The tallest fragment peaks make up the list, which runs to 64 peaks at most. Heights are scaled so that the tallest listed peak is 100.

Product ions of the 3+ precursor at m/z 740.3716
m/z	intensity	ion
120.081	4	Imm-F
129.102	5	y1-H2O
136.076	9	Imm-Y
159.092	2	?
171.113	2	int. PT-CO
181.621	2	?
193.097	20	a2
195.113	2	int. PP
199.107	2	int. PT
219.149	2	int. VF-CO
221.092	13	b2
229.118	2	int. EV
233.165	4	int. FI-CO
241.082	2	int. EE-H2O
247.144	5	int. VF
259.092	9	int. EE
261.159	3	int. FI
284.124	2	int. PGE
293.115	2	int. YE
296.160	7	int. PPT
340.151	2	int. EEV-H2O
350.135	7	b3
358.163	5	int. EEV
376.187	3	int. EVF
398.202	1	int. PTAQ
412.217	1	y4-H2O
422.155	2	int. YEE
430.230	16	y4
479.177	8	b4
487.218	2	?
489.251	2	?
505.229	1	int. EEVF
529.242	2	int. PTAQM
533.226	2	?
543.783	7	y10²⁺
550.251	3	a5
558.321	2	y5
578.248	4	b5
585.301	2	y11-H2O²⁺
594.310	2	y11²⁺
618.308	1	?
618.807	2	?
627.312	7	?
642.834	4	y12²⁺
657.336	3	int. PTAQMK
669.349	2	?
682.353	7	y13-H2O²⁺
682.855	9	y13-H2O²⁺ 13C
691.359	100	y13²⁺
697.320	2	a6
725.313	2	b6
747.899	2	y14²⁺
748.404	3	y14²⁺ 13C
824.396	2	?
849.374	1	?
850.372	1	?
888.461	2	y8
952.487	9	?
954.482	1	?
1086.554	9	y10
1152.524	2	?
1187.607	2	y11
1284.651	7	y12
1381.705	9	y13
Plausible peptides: {"GYEEVFIPPTPTAQMKPGEK": 0.99}
Error: -2.3 ppm; Backbone bonds with an ion: 12 of 19; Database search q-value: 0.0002; Measured neutral mass: 2218.093 Da

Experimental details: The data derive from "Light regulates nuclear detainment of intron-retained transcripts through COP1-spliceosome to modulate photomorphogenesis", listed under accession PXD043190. The sample derives from Arabidopsis thaliana. Sample details: genotype: DCS3 overexpression (HA tag); treatment: immunoprecipitation bait DCS3 (HA tag). Enzyme: trypsin. Tandem mass spectra were obtained on Orbitrap Fusion by means of HCD fragmentation.